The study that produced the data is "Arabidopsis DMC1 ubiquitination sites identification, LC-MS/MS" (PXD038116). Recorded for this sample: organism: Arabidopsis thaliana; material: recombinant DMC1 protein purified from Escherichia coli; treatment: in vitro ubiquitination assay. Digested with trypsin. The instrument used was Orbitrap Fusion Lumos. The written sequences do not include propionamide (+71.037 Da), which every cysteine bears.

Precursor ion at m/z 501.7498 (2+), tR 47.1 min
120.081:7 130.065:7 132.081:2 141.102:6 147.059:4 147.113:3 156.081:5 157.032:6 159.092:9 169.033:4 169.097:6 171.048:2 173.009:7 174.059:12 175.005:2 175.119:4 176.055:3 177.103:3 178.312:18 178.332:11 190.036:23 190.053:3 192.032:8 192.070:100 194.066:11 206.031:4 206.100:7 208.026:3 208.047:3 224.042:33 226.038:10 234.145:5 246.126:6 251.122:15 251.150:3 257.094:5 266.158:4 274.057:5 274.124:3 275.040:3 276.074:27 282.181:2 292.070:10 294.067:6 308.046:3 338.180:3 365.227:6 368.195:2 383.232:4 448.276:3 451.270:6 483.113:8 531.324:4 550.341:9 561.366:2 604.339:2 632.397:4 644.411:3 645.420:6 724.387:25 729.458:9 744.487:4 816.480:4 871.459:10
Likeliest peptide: MFCVIYR
Est. probability: 90%
Modified residues: only the fixed ones
Molecular formula: C46H71N11O10S2
Intensity explained: 15%
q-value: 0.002
Order not shown by the fragments: none
Identified fragments: immonium F at 120.081, y1 at 175.119, a2 at 251.122, y2 at 338.180, y3 at 451.270, y4 at 550.341, y5 at 724.387, y6 at 871.459